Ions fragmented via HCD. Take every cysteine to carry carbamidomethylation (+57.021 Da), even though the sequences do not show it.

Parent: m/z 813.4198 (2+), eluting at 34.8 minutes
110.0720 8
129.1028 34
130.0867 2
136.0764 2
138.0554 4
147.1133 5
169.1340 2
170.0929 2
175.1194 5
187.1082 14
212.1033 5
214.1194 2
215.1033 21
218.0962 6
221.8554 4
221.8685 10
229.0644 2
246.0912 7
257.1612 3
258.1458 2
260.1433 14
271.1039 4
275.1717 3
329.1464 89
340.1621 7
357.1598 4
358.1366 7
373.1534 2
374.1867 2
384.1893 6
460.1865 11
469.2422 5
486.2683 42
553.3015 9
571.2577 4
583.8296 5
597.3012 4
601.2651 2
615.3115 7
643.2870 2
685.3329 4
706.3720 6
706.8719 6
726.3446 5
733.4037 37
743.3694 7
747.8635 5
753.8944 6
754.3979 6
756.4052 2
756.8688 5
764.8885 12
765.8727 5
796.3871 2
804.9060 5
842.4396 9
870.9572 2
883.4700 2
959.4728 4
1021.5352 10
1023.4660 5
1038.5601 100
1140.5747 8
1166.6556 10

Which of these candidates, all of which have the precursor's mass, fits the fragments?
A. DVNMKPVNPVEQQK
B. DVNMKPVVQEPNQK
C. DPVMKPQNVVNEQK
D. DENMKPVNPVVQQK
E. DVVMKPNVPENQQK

Answer B: DVNMKPVVQEPNQK. Count the b and y ions that match: 11 for A, 16 for B, 3 for C, 2 for D and 7 for E.

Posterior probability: 99%
Marked peaks:
| m/z | ion |
|---|---|
| 147.1133 | y1 +K |
| 275.1717 | y2 +Q |
| 486.2683 | y4 +PN |
| 615.3115 | y5 +E |
| 743.3694 | y6 +Q |
| 842.4396 | y7 +V |
| 1038.5601 | y9 +PV |
| 1166.6556 | y10 +K |
| 583.8296 | y10^2+ |
| 706.3720 | y12^2+ +NM |
| 215.1033 | b2 +DV |
| 329.1464 | b3 +N |
| 460.1865 | b4 +M |
| 685.3329 | b6 +KP |
| 883.4700 | b8 +VV |
| 1140.5747 | b10 +QE |
| 129.1028 | y1-H2O |
| 130.0867 | y1-NH3 |
| 257.1612 | y2-H2O |
| 258.1458 | y2-NH3 |
| 469.2422 | y4-NH3 |
| 597.3012 | y5-H2O |
| 726.3446 | y6-NH3 |
| 1021.5352 | y9-NH3 |
| 571.2577 | b5-NH3 |
| 384.1893 | b7-NH3^2+ |
| 187.1082 | a2 |
| 804.9060 | prec-NH3^2+ |
| 212.1033 | internal-PN |
| 214.1194 | internal-VN |
| 218.0962 | internal-NM-CO |
| 246.0912 | internal-NM |
| 260.1433 | internal-MK |
| 340.1621 | internal-PNQ |
| 374.1867 | internal-NMK |
| 553.3015 | internal-PVVQE |
| 706.8719 | y12^2+ M+1 |